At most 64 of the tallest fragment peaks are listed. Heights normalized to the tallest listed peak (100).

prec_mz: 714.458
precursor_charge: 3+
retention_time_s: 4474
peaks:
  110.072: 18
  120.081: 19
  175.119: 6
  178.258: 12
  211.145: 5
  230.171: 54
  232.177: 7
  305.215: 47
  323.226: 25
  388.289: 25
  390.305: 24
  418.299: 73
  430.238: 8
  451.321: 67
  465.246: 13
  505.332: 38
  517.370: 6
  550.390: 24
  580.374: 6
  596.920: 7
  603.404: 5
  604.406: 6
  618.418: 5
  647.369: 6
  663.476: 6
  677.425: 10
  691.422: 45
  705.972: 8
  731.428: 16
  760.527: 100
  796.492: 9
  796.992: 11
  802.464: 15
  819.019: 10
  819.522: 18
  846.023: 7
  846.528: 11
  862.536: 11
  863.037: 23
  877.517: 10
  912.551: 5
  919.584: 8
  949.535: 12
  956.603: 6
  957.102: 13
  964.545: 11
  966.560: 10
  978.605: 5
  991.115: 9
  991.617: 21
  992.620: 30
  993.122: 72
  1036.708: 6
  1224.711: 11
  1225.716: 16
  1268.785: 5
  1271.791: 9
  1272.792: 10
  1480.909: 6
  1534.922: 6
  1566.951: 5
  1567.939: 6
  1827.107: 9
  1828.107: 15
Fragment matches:
120.081 → immonium F
211.145 → internal-PL
305.215 → cleaved tag
390.305 → a1
418.299 → b1
451.321 → y1
505.332 → b2
550.390 → y2
596.920 → y5++
663.476 → y3
691.422 → b7++
705.972 → y7++
731.428 → b4
760.527 → y4
796.492 → b9++
796.992 → b9++ 13C
802.464 → b5
819.019 → y9++
819.522 → y9++ 13C
846.023 → b10++
846.528 → b10++ 13C
862.536 → y10++
877.517 → internal-PEAFK(tmtpro)
949.535 → b6
Putative IDs:
1. (tmtpro)-ISPEAFK(tmtpro)PLVK(tmtpro) [very high, 99%]
Elemental formula: C83[13C]21H172N16[15N]6O24
Monoisotopic mass: 2140.3441 Da
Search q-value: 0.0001
Source protein: Decorin (Dcn, P28654)
Protein's organism: Mus musculus
Measured neutral mass: 2140.352 Da
Residues whose order the peaks leave open: P3-E4

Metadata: The material is from Mus musculus. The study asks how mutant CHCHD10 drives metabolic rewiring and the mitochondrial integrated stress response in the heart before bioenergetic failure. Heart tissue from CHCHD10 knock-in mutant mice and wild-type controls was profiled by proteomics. Conditions of this sample: material: heart. Protein cleavage by trypsin. The instrument in this experiment was Orbitrap Fusion Lumos; ions were fragmented by HCD.